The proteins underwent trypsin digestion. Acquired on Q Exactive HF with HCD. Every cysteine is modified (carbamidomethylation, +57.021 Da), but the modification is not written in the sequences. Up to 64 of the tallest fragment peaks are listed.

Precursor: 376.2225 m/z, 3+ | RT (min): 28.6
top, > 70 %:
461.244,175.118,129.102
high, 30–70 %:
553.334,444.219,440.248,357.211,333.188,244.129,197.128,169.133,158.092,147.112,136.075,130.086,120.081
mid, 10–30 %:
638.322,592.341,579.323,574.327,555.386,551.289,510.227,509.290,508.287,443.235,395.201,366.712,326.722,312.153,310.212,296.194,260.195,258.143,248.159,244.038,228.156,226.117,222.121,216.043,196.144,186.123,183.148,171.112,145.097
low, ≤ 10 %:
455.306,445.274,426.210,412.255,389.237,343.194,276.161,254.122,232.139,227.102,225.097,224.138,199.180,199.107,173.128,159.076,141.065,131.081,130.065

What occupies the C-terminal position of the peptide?
R, that is, arginine.

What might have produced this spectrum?
KDPVLLQGTR
Certainty: very high, 99%

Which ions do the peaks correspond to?
y1-NH3 158.09, y1 175.12, y4-H2O++ 222.12, b2-H2O 226.12, b2-NH3 227.10, b2 244.13, int PVL 310.21, int DPV 312.15, y3 333.19, a4 412.26, b4 440.25, y4-H2O 443.24, y4-NH3 444.22, y4 461.24, b5 553.33, y5 574.33

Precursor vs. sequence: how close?
The m/z calculates to 376.2241, so the error is -4.4 ppm.